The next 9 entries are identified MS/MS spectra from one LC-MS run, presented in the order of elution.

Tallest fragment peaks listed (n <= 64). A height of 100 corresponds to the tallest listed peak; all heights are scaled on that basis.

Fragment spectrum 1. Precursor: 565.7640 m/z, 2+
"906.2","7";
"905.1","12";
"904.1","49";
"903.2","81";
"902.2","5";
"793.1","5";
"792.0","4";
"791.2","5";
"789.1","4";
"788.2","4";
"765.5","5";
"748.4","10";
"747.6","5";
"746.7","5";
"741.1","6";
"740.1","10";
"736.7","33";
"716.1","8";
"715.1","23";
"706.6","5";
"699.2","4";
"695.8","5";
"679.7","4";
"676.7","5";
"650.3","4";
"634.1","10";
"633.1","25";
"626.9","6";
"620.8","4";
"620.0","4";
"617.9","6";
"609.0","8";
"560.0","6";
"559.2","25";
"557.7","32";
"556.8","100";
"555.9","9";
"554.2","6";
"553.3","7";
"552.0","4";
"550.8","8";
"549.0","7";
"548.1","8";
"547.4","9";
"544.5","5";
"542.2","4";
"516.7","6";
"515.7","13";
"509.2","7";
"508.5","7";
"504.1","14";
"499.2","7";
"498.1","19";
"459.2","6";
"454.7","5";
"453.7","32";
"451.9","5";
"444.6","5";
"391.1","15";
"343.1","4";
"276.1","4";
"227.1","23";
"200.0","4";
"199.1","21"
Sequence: [Gln->pyro-Glu]-QIDGTELDEK (prob. 0.99)
Precursor error: -0.4 ppm
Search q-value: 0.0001
Fragment ions:
y2+ 276.1
y3+ 391.1
y4+ 504.1
y5+ 633.1
y7+ 791.2
y8++ 453.7
b5+ 498.1
b7+ 740.1
prec-H2O++ 556.8
b5+ 13C 499.2
y5+ 13C 634.1
b7+ 13C 741.1

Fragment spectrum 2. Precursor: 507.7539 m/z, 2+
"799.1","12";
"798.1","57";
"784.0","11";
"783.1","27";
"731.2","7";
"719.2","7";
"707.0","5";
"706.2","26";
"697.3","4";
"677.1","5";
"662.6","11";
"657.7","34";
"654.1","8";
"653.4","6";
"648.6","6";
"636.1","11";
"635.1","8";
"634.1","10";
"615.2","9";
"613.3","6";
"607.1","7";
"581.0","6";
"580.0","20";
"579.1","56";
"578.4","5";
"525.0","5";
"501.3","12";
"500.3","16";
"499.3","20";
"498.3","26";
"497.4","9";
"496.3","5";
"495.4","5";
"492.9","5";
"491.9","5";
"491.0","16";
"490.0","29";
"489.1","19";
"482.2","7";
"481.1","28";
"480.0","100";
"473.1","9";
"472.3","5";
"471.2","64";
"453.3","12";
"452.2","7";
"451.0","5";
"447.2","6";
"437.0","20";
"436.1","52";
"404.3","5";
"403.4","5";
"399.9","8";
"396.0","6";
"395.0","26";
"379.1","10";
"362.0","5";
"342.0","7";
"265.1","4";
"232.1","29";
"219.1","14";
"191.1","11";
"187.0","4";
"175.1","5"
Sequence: [Gln->pyro-Glu]-QPEGIAGFGR (prob. 0.99)
Precursor error: +0.2 ppm
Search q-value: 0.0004
Fragment ions:
y1+ 175.1
y2+ 232.1
y3+ 379.1
y4+ 436.1
y7+ 677.1
b4+ 395.0
b6+ 579.1
b7+ 636.1
b8+ 783.1
y3-NH3+ 362.0
b2-H2O+ 191.1
b5-H2O+ or y5-NH3+ 490.0
b4+ 13C 396.0
y4+ 13C 437.0
b6+ 13C 580.0
b8+ 13C 784.0

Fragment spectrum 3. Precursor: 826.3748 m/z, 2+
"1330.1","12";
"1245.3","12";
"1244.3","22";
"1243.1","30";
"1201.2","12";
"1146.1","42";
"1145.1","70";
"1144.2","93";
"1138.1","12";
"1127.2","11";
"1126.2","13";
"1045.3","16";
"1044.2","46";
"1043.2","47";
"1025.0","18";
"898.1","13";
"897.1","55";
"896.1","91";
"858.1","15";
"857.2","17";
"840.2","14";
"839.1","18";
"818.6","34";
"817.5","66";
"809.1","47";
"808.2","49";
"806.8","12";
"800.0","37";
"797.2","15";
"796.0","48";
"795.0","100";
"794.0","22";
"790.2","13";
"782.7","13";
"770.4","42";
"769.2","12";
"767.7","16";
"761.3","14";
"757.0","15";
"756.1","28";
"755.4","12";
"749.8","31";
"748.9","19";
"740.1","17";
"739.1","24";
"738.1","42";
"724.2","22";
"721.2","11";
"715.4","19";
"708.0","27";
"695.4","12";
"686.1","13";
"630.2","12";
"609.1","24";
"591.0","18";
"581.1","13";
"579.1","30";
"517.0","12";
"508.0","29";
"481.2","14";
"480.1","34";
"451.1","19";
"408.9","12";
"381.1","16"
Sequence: GFGFVTFTSEQEM[Oxidation]R (prob. 0.99)
Precursor error: +0.1 ppm
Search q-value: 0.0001
Fragment ions:
y4+ 579.1
y5+ 708.0
y6+ 795.0
y7+ 896.1
y8+ 1043.2
y9+ 1144.2
y10+ 1243.1
y12++ 724.2
b4+ 408.9
b5+ 508.0
b6+ 609.1
b7+ 756.1
b8+ 857.2
b11+ 1201.2
y9-H2O+ 1126.2
b6-H2O+ 591.0
b7-H2O+ 738.1
b8-H2O+ 839.1
a6+ 581.1
prec-H2O++ 817.5
b7-H2O+ 13C 739.1
b7+ 13C 757.0
y6+ 13C 796.0
y7+ 13C 897.1
y9+ 13C 1145.1
y10+ 13C 1244.3

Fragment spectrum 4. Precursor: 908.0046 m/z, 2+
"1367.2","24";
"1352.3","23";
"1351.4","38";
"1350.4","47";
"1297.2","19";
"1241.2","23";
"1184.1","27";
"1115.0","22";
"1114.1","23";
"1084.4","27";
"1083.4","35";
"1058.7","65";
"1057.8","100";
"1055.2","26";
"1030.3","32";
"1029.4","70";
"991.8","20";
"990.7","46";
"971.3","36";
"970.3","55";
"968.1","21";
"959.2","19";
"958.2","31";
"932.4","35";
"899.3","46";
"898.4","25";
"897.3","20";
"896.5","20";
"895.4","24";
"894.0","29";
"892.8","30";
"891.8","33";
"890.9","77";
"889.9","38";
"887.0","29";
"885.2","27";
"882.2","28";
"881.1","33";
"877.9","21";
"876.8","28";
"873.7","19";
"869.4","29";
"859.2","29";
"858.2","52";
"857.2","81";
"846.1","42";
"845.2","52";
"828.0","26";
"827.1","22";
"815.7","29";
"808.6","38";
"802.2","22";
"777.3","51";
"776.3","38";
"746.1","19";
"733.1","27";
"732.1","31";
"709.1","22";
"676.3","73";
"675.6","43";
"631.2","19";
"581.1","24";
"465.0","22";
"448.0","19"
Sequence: YVSDPGLILGQQIAVNK (prob. 0.90)
Precursor error: +0.5 ppm
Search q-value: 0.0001
Fragment ions:
y8+ 857.2
y9+ 970.3
y10+ 1083.4
y13+ 1350.4
y13++ 675.6
b4+ 465.0
b7+ 732.1
b8+ 845.2
b9+ 958.2
b8-H2O+ 827.1
y8+ 13C 858.2
b9+ 13C 959.2
y9+ 13C 971.3
y10+ 13C 1084.4
y13+ 13C 1351.4

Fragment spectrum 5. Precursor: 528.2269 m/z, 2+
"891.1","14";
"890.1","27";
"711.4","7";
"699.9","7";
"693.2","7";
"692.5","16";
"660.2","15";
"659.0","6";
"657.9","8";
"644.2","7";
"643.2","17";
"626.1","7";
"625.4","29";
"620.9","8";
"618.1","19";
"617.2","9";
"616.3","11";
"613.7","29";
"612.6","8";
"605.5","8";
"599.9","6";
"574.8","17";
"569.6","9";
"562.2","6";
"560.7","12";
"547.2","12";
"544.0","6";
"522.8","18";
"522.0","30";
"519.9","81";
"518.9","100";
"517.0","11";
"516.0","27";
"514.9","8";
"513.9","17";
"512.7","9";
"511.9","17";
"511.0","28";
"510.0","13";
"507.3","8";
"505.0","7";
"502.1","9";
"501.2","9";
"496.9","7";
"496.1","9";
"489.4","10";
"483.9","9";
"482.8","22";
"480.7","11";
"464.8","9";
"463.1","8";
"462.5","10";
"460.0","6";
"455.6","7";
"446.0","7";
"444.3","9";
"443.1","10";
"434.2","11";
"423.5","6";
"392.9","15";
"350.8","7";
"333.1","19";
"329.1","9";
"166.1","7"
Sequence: SFYNTNYF (prob. 0.95)
Precursor error: -0.3 ppm
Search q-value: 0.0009
Fragment ions:
y1+ 166.1
y2+ 329.1
y3+ 443.1
y4+ 544.0
y5+ 657.9
b7+ 890.1
prec-H2O++ 518.9
b7+ 13C 891.1

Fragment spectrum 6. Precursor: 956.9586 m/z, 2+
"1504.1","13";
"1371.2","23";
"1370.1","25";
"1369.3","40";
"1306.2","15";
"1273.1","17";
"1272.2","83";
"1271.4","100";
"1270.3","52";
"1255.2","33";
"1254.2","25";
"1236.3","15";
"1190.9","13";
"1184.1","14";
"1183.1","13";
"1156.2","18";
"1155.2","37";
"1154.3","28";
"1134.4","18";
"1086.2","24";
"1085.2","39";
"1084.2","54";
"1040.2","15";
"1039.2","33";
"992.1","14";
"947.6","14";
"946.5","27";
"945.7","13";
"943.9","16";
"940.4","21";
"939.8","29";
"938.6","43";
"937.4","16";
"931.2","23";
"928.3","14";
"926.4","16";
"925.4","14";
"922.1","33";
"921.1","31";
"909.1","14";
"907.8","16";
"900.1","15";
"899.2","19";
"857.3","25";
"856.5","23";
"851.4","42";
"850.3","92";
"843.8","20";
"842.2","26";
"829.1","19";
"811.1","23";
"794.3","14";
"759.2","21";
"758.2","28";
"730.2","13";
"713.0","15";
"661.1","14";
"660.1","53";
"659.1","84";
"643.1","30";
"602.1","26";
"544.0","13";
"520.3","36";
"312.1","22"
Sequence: DGASGGVVSVYYVGPDGWK (prob. 0.99)
Precursor error: +1.2 ppm
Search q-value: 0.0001
Fragment ions:
y5+ 602.1
y6+ 659.1
y7+ 758.2
y8+ 921.1
y9+ 1084.2
y10+ 1183.1
y11+ 1270.3
y12+ 1369.3
y18++ 899.2
b7+ 544.0
b8+ 643.1
b9+ 730.2
b10+ 829.1
b11+ 992.1
b12+ 1155.2
b13+ 1254.2
b10-H2O+ 811.1
b13-H2O+ 1236.3
y9+ 13C 1085.2
b12+ 13C 1156.2
y12+ 13C 1370.1

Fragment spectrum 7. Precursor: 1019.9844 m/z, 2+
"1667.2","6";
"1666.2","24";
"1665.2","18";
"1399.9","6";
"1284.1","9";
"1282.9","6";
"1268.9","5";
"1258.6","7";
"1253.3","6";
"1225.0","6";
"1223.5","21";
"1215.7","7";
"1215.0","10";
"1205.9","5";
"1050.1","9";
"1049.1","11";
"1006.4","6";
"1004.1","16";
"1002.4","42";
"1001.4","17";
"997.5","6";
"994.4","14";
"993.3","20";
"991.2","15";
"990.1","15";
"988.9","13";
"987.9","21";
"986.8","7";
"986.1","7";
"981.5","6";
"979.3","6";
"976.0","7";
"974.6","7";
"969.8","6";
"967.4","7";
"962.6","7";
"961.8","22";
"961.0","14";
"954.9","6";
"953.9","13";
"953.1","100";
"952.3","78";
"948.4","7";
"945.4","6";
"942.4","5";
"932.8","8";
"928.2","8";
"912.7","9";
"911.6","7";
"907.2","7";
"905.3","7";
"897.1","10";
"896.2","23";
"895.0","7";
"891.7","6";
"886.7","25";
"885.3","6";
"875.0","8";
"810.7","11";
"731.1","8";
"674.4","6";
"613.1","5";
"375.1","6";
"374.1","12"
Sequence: FLLPAM[Oxidation]WDPQSSAC[Carbamidomethyl]STLV (prob. 0.90)
Precursor error: +0.1 ppm
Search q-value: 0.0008
Fragment ions:
y9+ 952.3
y10+ 1049.1
b3+ 374.1
b8+ 990.1
y10+ 13C 1050.1

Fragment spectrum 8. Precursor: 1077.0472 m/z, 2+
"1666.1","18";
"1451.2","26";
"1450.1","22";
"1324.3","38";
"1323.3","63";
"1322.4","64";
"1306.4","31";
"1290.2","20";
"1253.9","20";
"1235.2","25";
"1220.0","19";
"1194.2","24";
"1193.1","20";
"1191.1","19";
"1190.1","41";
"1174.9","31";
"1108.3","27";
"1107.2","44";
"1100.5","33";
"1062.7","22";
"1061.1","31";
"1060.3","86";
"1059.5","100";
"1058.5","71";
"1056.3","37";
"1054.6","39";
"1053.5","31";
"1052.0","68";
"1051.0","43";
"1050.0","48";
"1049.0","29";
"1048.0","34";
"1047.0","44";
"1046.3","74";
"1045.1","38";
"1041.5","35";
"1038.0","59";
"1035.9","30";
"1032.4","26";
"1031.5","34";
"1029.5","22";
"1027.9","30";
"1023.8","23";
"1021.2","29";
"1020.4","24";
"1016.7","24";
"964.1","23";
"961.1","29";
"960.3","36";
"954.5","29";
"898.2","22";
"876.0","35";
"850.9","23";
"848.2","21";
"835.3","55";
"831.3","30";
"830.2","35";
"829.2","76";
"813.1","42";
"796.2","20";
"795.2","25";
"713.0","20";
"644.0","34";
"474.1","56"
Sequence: TLASEESISQFMGQVADLVK (prob. 0.90)
Precursor error: +3.6 ppm
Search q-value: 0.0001
Fragment ions:
y4+ 474.1
y6+ 644.0
y8+ 829.2
y9+ 960.3
y10+ 1107.2
y11+ 1235.2
y12+ 1322.4
b10+ 1046.3
b8-H2O+ 813.1
b12-H2O+ 1306.4
y8+ 13C 830.2
y10+ 13C 1108.3
y12+ 13C 1323.3

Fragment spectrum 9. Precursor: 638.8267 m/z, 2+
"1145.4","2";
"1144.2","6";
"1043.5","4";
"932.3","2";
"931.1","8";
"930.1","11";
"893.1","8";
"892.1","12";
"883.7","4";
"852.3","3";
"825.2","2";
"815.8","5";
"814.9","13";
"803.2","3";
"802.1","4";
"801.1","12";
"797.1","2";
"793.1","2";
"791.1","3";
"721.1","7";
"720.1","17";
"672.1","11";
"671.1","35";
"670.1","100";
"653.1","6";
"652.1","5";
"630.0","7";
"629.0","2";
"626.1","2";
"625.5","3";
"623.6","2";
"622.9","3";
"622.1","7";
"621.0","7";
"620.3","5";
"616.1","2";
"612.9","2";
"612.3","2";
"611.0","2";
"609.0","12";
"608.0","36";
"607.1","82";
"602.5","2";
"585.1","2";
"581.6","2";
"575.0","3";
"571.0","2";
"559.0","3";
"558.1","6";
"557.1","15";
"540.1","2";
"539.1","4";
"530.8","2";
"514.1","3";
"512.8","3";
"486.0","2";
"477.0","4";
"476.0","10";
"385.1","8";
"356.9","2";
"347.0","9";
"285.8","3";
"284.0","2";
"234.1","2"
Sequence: GDIVTAIMELTN (prob. 0.99)
Precursor error: +0.6 ppm
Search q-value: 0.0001
Fragment ions:
y3+ 347.0
y4+ 476.0
y5+ 607.1
y6+ 720.1
y7+ 791.1
y8+ 892.1
b3+ 285.8
b4+ 385.1
b5+ 486.0
b6+ 557.1
b7+ 670.1
b8+ 801.1
b9+ 930.1
b10+ 1043.5
b6-H2O+ 539.1
b7-H2O+ 652.1
y4+ 13C 477.0
b6+ 13C 558.1
y5+ 13C 608.0
b7+ 13C 671.1
y6+ 13C 721.1
b8+ 13C 802.1
y8+ 13C 893.1
b9+ 13C 931.1

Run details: Protease for the digest: trypsin. Precursors were fragmented using CID. Low-resolution MS/MS; allow 0.5 m/z on fragment masses.